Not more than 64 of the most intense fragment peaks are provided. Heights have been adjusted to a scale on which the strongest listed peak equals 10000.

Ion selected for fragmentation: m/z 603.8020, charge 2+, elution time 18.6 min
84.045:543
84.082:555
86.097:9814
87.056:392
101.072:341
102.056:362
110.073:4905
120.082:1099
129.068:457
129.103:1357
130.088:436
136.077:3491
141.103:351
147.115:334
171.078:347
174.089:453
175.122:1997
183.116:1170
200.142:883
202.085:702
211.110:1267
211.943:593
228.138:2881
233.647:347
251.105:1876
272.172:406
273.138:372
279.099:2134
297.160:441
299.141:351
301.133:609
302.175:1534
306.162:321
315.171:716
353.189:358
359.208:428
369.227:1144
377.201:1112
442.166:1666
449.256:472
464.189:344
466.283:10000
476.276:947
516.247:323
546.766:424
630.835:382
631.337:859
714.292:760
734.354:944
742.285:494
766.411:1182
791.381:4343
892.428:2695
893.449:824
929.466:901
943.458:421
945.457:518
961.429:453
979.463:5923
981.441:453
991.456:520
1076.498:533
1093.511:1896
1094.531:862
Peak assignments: 175.122 = y1 +R; 306.162 = y2 +M; 377.201 = y3 +A; 476.276 = y4 +V; 734.354 = y6 +EE; 791.381 = y7 +G; 892.428 = y8 +T; 979.463 = y9 +S; 1093.511 = y10 +N; 228.138 = b2 +IN; 315.171 = b3 +S; 211.110 = b2-NH3; 297.160 = b3-H2O; 714.292 = b7-NH3; 200.142 = a2; 174.089 = internal-NS-CO; 202.085 = internal-NS; 84.045 = immonium E-H2O; 86.097 = immonium L/I; 87.056 = immonium N; 102.056 = immonium E
Hits:
* INSTGEEVAMR, 0.99
Mods: none
Monoisotopic mass: 1205.5710 Da
Precursor error: +15.2 ppm
Share of listed intensity explained: 46%
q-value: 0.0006
Protein's organism: Homo sapiens
Observed mass: 1205.589 Da
Peptide ends: one end was not made by the enzyme
Order taken from the database: none

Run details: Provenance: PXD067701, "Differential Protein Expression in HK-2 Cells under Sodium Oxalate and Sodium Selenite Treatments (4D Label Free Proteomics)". Sample source (organism): Homo sapiens. Experimental condition: strain: HK-2; material: cells. Digestion was done with trypsin. Fragment spectra were generated by HCD and measured on Q Exactive.